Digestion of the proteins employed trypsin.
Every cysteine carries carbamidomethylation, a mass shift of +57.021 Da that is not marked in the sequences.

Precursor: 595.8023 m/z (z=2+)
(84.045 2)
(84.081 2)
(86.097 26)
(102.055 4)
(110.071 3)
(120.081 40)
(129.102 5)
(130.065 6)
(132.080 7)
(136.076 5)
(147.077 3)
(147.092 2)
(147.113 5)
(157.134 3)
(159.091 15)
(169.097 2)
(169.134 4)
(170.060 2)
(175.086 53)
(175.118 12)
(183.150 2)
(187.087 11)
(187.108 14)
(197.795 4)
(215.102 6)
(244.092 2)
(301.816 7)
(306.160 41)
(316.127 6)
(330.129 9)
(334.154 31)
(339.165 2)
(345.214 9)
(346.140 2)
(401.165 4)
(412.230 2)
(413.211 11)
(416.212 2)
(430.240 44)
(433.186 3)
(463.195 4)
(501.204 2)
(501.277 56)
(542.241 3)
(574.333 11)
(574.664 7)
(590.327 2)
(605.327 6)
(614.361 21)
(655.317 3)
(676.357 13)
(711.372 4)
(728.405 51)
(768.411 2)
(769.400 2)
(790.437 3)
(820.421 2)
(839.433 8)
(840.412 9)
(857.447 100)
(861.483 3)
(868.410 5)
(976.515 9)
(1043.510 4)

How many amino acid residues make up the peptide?
Length: 10 residues.

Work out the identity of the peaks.
ion	m/z
y1 +R	175.12
y4 +PAS	430.24
y5 +A	501.28
y6 +L	614.36
y7 +N	728.41
y8 +E	857.45
b2 +FW	334.15
b3 +E	463.20
y4-H2O	412.23
y4-NH3	413.21
y7-NH3	711.37
y8-H2O	839.43
b7-H2O	840.41
a2	306.16
int AP	169.10
int EN	244.09
int WE	316.13
imm(E-H2O)	84.05
imm(L/I)	86.10
imm(E)	102.06
imm(F)	120.08
imm(W)	159.09

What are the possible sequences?
  FWENLAPASR (99%)